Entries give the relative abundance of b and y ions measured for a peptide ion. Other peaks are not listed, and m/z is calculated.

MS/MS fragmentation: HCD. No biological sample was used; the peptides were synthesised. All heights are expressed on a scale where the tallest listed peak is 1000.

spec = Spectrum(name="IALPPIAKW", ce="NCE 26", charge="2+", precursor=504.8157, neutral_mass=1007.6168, ions=[(185.13,422,"b2"),(205.10,17,"y1"),(298.21,187,"b3"),(307.69,21,"y5++"),(333.19,17,"y2"),(356.21,485,"y6++"),(395.27,9,"b4"),(404.23,10,"y3"),(412.76,175,"y7++"),(492.32,10,"b5"),(517.31,5,"y4"),(605.40,4,"b6"),(614.37,149,"y5"),(676.44,20,"b7"),(711.42,1000,"y6"),(804.53,6,"b8"),(824.50,160,"y7"),(895.54,101,"y8")])

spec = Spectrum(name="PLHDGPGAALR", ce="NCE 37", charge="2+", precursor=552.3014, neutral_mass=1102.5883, ions=[(175.12,125,"y1"),(211.14,33,"b2"),(288.20,5,"y2"),(348.20,72,"b3"),(359.24,24,"y3"),(373.19,7,"b8++"),(430.28,8,"y4"),(447.23,581,"y9++"),(463.23,45,"b4"),(487.30,21,"y5"),(503.78,66,"y10++"),(520.25,14,"b5"),(584.35,177,"y6"),(641.37,1000,"y7"),(674.33,6,"b7"),(745.36,7,"b8"),(756.40,662,"y8"),(816.40,15,"b9"),(893.46,184,"y9"),(1006.54,36,"y10")])

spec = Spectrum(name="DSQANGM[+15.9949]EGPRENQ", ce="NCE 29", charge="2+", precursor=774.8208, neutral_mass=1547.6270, ions=[(147.08,245,"y1"),(203.07,121,"b2"),(261.12,229,"y2"),(331.12,478,"b3"),(390.16,71,"y3"),(402.16,604,"b4"),(488.71,29,"y8++"),(516.20,166,"b5"),(517.22,47,"y9++"),(546.26,51,"y4"),(573.23,88,"b6"),(574.24,73,"y10++"),(609.76,120,"y11++"),(643.32,543,"y5"),(644.76,24,"b12++"),(673.79,240,"y12++"),(700.34,1000,"y6"),(701.79,81,"b13++"),(717.31,72,"y13++"),(720.26,77,"b7"),(829.38,596,"y7"),(849.30,68,"b8"),(906.33,57,"b9"),(976.42,198,"y8"),(1033.44,705,"y9"),(1147.48,620,"y10"),(1159.48,61,"b11"),(1218.52,362,"y11"),(1288.52,75,"b12"),(1402.57,35,"b13")])

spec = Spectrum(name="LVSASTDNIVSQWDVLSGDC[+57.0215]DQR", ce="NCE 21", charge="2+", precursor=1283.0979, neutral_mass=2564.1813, ions=[(175.12,105,"y1"),(303.18,164,"y2"),(578.24,148,"y4"),(693.26,86,"y5"),(750.28,460,"y6"),(788.38,136,"b8"),(837.32,1000,"y7"),(901.46,375,"b9"),(950.40,776,"y8"),(1000.53,556,"b10"),(1049.47,247,"y9"),(1097.99,119,"y19++"),(1164.49,428,"y10"),(1177.02,424,"y21++"),(1215.62,220,"b12"),(1350.57,479,"y11"),(1401.70,170,"b13"),(1478.63,205,"y12"),(1516.73,134,"b14"),(1565.66,737,"y13"),(1615.80,143,"b15"),(1664.73,413,"y14"),(1728.88,217,"b16"),(1891.86,100,"y16")])

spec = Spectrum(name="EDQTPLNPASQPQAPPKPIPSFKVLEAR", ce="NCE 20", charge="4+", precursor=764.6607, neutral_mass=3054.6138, ions=[(245.08,17,"b2"),(246.16,44,"y2"),(373.14,96,"b3"),(474.18,271,"b4"),(523.80,7,"y9++"),(526.98,33,"y14+++"),(550.66,10,"y15+++"),(571.24,8,"b5"),(587.35,9,"y5"),(625.70,114,"y17+++"),(628.87,10,"y11++"),(668.39,14,"y18+++"),(684.32,27,"b6"),(697.40,54,"y19+++"),(721.08,17,"y20+++"),(753.43,792,"y21+++"),(789.97,91,"y14++"),(791.44,217,"y22+++"),(798.36,102,"b7"),(825.49,11,"y15++"),(829.14,25,"y23+++"),(861.49,1000,"y24+++"),(895.17,152,"y25+++"),(900.45,8,"b17++"),(937.50,8,"b26+++"),(938.05,94,"y17++"),(1045.59,23,"y19++"),(1046.60,26,"y9"),(1129.64,59,"y21++"),(1181.54,5,"b11"),(1186.66,26,"y22++")])

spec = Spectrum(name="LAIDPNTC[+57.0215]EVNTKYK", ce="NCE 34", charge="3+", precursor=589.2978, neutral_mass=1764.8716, ions=[(147.11,279,"y1"),(185.13,462,"b2"),(298.21,28,"b3"),(310.18,241,"y2"),(413.24,48,"b4"),(438.27,61,"y3"),(521.26,36,"y8++"),(539.32,88,"y4"),(571.78,70,"y9++"),(628.80,84,"y10++"),(653.36,151,"y5"),(677.33,1000,"y11++"),(734.84,173,"y12++"),(752.43,125,"y6"),(791.38,58,"y13++"),(810.39,24,"b14++"),(826.90,39,"y14++"),(881.47,121,"y7"),(885.41,19,"b8"),(1041.50,192,"y8"),(1142.55,186,"y9"),(1256.59,70,"y10"),(1353.65,85,"y11"),(1468.67,23,"y12")])

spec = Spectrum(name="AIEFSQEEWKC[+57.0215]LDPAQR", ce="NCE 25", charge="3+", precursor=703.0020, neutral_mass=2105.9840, ions=[(175.12,43,"y1"),(185.13,507,"b2"),(236.14,50,"y4++"),(314.17,185,"b3"),(430.21,26,"y7++"),(461.24,34,"b4"),(471.27,668,"y4"),(494.26,53,"y8++"),(548.27,13,"b5"),(586.29,142,"y5"),(587.30,101,"y9++"),(651.82,40,"y10++"),(676.33,15,"b6"),(699.38,48,"y6"),(716.34,80,"y11++"),(780.37,72,"y12++"),(818.87,21,"b13++"),(823.88,346,"y13++"),(859.41,91,"y7"),(897.42,564,"y14++"),(934.42,23,"b8"),(961.94,1000,"y15++"),(987.50,21,"y8"),(1173.58,25,"y9")])

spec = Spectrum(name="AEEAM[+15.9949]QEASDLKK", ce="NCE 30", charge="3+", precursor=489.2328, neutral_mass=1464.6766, ions=[(147.11,245,"y1"),(194.65,18,"y3++"),(201.09,1000,"b2"),(275.21,203,"y2"),(295.68,30,"y5++"),(331.20,29,"y6++"),(388.29,242,"y3"),(401.17,130,"b4"),(459.75,26,"y8++"),(503.32,150,"y4"),(533.27,346,"y9++"),(548.20,73,"b5"),(568.78,458,"y10++"),(590.35,515,"y5"),(633.31,701,"y11++"),(661.39,825,"y6"),(676.26,95,"b6"),(697.83,204,"y12++"),(790.43,388,"y7"),(805.30,54,"b7"),(918.49,296,"y8"),(1065.52,26,"y9")])